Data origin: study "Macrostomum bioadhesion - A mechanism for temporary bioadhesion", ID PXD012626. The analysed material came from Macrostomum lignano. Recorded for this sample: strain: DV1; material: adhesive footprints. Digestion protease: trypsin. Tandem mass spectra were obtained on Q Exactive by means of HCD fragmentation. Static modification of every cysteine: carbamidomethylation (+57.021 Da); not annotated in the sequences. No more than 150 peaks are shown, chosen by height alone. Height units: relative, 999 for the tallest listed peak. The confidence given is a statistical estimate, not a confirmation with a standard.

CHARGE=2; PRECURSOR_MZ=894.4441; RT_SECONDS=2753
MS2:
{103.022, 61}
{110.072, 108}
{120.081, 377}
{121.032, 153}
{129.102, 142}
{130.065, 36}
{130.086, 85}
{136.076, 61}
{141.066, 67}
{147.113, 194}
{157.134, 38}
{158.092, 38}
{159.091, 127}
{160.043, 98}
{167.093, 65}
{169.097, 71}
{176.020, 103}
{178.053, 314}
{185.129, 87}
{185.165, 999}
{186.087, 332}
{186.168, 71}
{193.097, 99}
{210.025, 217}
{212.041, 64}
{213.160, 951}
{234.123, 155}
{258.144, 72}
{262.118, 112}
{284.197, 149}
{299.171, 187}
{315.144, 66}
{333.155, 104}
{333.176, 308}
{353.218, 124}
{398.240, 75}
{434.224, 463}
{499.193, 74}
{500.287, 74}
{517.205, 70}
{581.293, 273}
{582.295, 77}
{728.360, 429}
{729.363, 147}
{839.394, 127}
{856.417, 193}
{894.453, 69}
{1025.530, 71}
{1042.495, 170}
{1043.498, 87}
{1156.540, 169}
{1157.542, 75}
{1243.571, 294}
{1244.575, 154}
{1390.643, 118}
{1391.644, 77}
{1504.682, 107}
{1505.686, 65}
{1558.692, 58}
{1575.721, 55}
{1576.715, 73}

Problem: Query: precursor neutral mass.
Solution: By the relation M = (m/z − 1.00728) × 2, M is 1786.874 Da.

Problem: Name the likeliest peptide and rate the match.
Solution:
#1 VLANFSNWQFFTGEK [high]

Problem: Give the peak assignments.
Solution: 120.08 imm F, 129.10 y1-H2O+, 130.09 y1-NH3+, 147.11 y1+, 157.13 int. LA-CO, 158.09 int. AN-CO, 159.09 imm W, 185.13 int. LA, 185.17 a2+, 186.09 int. AN, 186.17 a2+ M+1, 213.16 b2+, 234.12 int. NF-CO, 258.14 y2-H2O+, 262.12 int. NF, 284.20 b3+, 299.17 int. LAN, 315.14 int. WQ, 333.16 int. ANF, 333.18 y3+, 398.24 b4+, 434.22 y4+, 581.29 y5+, 582.30 y5+ M+1, 728.36 y6+, 729.36 y6+ M+1, 839.39 y7-NH3+, 856.42 y7+, 1042.50 y8+, 1043.50 y8+ M+1, 1156.54 y9+, 1157.54 y9+ M+1, 1243.57 y10+, 1244.58 y10+ M+1, 1390.64 y11+, 1391.64 y11+ M+1, 1504.68 y12+, 1505.69 y12+ M+1, 1558.69 y13-NH3+, 1575.72 y13+, 1576.72 y13+ M+1

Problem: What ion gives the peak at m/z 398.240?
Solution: m/z 398.240 is identified as b4+, representing the first 4 residues (VLAN), charge 1+.

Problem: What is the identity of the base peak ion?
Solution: The m/z 185.165 peak is a2+, meaning the first 2 residues (VL), charge 1+, minus CO.

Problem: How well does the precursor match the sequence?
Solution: With a calculated m/z of 894.4412, the error comes to +3.2 ppm.